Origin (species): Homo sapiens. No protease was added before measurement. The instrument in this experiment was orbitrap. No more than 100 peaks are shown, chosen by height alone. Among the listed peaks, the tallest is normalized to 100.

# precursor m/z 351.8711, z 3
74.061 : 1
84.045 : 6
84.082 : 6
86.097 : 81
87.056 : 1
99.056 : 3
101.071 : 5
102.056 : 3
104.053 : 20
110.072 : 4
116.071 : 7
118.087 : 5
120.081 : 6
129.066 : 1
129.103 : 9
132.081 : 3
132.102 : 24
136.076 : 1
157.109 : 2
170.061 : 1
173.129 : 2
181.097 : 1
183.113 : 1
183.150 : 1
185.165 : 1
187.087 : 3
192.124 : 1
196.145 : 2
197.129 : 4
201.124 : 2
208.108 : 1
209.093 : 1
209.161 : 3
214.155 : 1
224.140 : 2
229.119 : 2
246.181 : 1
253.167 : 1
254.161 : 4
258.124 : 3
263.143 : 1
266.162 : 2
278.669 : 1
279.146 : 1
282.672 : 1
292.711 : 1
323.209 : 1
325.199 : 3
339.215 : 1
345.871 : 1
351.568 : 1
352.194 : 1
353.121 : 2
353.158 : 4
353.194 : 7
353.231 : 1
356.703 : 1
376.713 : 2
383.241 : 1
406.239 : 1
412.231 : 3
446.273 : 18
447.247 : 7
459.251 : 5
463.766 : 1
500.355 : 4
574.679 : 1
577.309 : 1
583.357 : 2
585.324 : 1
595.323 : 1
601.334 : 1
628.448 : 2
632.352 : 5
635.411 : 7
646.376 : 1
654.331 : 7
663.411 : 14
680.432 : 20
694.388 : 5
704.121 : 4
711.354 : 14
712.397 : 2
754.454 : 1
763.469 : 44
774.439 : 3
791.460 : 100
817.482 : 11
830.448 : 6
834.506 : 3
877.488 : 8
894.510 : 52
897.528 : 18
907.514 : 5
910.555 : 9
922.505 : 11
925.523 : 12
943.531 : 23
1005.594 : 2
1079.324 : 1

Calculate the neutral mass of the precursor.
1052.591 Da. Working: subtract the proton mass 1.00728 from the m/z, then multiply by 3.

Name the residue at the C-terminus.
It is leucine or isoleucine (L/I).

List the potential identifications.
RPRPGVQMI
Estimated confidence: 95%
Next best: n/a

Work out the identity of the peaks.
791.460 = b7, 86.097 = immonium L/I, 894.510 = a8, 763.469 = a7, 132.102 = y1, 104.053 = immonium M, 663.411 = b6, 922.505 = b8, 635.411 = a6, 84.045 = immonium Q-NH3, 101.071 = immonium Q, 254.161 = b2, 774.439 = b7-NH3, 345.871 = prec-H2O 3+, 646.376 = b6-NH3, 263.143 = y2, 282.672 = b5 2+